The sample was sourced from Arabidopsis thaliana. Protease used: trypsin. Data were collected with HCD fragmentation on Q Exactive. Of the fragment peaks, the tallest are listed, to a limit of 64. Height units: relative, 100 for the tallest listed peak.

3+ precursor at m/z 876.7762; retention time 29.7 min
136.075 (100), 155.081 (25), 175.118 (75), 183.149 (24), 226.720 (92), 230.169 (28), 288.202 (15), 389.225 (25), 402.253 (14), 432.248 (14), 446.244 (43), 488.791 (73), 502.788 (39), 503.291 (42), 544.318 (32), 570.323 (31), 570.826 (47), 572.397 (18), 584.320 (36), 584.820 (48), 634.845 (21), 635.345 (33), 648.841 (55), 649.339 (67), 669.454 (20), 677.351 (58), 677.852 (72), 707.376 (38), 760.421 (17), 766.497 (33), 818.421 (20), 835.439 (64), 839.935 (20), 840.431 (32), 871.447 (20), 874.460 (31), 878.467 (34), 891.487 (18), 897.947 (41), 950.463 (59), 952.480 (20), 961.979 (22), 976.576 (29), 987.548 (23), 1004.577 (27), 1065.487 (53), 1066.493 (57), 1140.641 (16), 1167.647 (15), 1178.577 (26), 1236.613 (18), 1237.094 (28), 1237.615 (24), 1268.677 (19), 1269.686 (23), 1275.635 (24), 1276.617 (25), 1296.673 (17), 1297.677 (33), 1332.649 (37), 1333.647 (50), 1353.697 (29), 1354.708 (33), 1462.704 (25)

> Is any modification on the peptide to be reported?
Yes, it is modified: a TMT 6/10/11-plex tag on the N-terminus.

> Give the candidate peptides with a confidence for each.
(+229.16)-YRVENLYEGPLDDQYANAIR [99%]

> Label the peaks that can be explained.
136.075 → Imm-Y
175.118 → y_1
677.852 → b_9^2 13C
649.339 → b_8^2 13C
835.439 → y_7
950.463 → y_8
677.351 → b_9^2
1066.493 → y_9 13C
648.841 → b_8^2
1065.487 → y_9
1333.647 → y_12 13C
584.820 → b_7^2 13C
446.244 → b_5^2
503.291 → b_6^2 13C
502.788 → b_6^2
707.376 → y_6
1332.649 → y_12
584.320 → b_7^2
1354.708 → b_9 13C
544.318 → y_5
840.431 → b_12^2 13C
874.460 → b_5-NH3
976.576 → a_6
1353.697 → b_9
230.169 → intact tag
1004.577 → b_6
1178.577 → y_10
1276.617 → y_11 13C
389.225 → b_4^2
155.081 → int GP
1275.635 → y_11
987.548 → b_6-NH3
1269.686 → a_8 13C
839.935 → b_12^2
952.480 → b_14-H2O^2
818.421 → y_7-NH3
1268.677 → a_8
891.487 → b_5
760.421 → b_4-NH3
1296.673 → b_8
288.202 → y_2

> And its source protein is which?
Elongation factor 2 (LOS1, Q9ASR1), residues 349 to 368.

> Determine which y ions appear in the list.
y1, y2, y5, y6, y7, y8, y9, y10, y11 and y12.